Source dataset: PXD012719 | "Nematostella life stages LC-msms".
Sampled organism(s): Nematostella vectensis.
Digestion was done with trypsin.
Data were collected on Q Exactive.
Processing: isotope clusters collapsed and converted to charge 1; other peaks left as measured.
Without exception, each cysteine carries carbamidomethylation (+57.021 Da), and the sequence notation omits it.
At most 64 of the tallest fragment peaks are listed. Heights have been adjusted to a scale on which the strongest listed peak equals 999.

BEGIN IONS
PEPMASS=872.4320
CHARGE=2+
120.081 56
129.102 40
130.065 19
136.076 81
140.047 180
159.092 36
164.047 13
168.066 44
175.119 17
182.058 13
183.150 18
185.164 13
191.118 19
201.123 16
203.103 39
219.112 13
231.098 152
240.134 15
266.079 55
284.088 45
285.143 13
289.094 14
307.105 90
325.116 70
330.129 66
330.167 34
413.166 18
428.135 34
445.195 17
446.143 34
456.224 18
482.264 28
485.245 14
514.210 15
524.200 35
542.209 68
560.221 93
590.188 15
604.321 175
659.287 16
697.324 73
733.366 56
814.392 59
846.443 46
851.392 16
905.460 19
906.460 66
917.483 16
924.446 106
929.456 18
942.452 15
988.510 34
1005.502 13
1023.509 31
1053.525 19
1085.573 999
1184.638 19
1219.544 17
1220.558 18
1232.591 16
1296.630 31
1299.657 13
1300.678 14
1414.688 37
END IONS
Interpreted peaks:
| m/z | ion |
|---|---|
| 120.08 | F immonium |
| 175.12 | y1 |
| 203.10 | a2 |
| 231.10 | b2 |
| 240.13 | int(PAA) |
| 330.13 | int(VDD) |
| 330.17 | b3 |
| 445.20 | b4 |
| 482.26 | int(PAALE) |
| 542.21 | b5-H2O |
| 560.22 | b5 |
| 604.32 | y5 |
| 659.29 | b6 |
| 733.37 | y6 |
| 846.44 | y7 |
| 917.48 | y8 |
| 988.51 | y9 |
| 1085.57 | y10 |
| 1184.64 | y11 |
| 1299.66 | y12 |
| 1414.69 | y13 |
Peptide candidates:
  TEVDDVPAALEPFQGR - firm
Modified residues: none | Theoretical neutral mass: 1742.8475 Da | Matched intensity: 57% | Bonds covered: 11 of 15 | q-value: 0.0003 | Protein match: Splicing factor 3B subunit 3 (NEMVEDRAFT_v1g238290, A7RHF3) | Position in protein: 913-928 | Protein's organism: Nematostella vectensis | Observed mass: 1742.849 Da